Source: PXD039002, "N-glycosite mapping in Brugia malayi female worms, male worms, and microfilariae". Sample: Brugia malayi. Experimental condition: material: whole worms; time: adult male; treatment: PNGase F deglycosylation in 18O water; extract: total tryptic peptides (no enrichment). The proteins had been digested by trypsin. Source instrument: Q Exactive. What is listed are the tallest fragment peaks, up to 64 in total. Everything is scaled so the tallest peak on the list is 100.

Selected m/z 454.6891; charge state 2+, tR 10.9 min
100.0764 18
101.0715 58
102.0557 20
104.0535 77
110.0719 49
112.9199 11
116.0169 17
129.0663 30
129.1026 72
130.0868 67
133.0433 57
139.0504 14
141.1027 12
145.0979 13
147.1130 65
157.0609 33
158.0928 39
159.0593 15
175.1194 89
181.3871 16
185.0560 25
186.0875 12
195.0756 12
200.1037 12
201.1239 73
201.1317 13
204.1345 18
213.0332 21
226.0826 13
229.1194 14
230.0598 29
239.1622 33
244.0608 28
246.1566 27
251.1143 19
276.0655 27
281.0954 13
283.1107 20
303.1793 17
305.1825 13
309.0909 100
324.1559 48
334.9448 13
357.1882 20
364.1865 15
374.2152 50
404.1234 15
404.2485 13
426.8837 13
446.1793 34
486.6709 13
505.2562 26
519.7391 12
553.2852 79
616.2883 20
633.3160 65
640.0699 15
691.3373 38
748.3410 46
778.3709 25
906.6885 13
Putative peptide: C[+57.0215]DQMAQR (almost certain)
Mods: carbamidomethylation on C1
Protein: Valine--tRNA ligase (Bma-glp-4, A0A4E9EZG4)
Location: 468-474
Protein's organism: Brugia malayi
Precursor neutral mass: 907.364 Da
Order taken from the database: none
Marked peaks:
100.0764 18 unassigned
101.0715 58 Q immonium
102.0557 20 unassigned
104.0535 77 M immonium
110.0719 49 unassigned
112.9199 11 unassigned
116.0169 17 unassigned
129.0663 30 unassigned
129.1026 72 unassigned
130.0868 67 unassigned
133.0433 57 a1
139.0504 14 unassigned
141.1027 12 unassigned
145.0979 13 unassigned
147.1130 65 unassigned
157.0609 33 unassigned
158.0928 39 y1-NH3
159.0593 15 unassigned
175.1194 89 y1
181.3871 16 unassigned
185.0560 25 unassigned
186.0875 12 unassigned
195.0756 12 unassigned
200.1037 12 unassigned
201.1239 73 unassigned
201.1317 13 unassigned
204.1345 18 unassigned
213.0332 21 unassigned
226.0826 13 unassigned
229.1194 14 unassigned
230.0598 29 unassigned
239.1622 33 unassigned
244.0608 28 unassigned
246.1566 27 unassigned
251.1143 19 unassigned
276.0655 27 b2
281.0954 13 unassigned
283.1107 20 unassigned
303.1793 17 y2
305.1825 13 unassigned
309.0909 100 unassigned
324.1559 48 unassigned
334.9448 13 unassigned
357.1882 20 y3-NH3
364.1865 15 unassigned
374.2152 50 y3
404.1234 15 b3
404.2485 13 unassigned
426.8837 13 unassigned
446.1793 34 precursor-NH3²⁺
486.6709 13 unassigned
505.2562 26 y4
519.7391 12 unassigned
553.2852 79 unassigned
616.2883 20 y5-NH3
633.3160 65 y5
640.0699 15 unassigned
691.3373 38 unassigned
748.3410 46 y6
778.3709 25 unassigned
906.6885 13 unassigned